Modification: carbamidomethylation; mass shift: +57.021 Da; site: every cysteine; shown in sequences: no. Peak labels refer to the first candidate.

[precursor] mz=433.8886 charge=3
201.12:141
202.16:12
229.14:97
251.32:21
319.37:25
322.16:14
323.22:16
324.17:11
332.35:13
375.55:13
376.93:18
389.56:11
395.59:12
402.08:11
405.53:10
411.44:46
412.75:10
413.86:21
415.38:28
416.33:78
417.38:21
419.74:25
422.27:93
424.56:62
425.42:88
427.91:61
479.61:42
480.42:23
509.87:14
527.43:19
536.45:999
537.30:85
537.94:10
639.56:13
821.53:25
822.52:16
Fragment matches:
- 319.37: y5++
- 821.53: y7
- 536.45: y9++
- 229.14: b2
- 201.12: a2
- 822.52: y7 iso1
Call: DLLHPSPEEEK(+6.02), 90%
Elemental formula: C50[13C]6H88N14O21 | Monoisotopic mass: 1298.6450 Da | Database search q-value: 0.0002 | Protein match: Small ribosomal subunit protein eS27 (RPS27, P42677) | Protein positions: 6-16 | Protein's organism: Homo sapiens | Stretches of unproven order: D1-L2, L3-H4, P5-S6, P7-K11

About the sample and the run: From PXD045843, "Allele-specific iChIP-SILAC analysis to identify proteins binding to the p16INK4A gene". Sample organism: Homo sapiens. Sample conditions: strain: HCT116; material: cells; treatment: anti-FLAG immunoprecipitation (iChIP of p16INK4A locus). Enzymatic digestion was performed using trypsin. The instrument in this experiment was LTQ Orbitrap Velos; ions were fragmented by CID. Fragment tolerance: 0.5 m/z.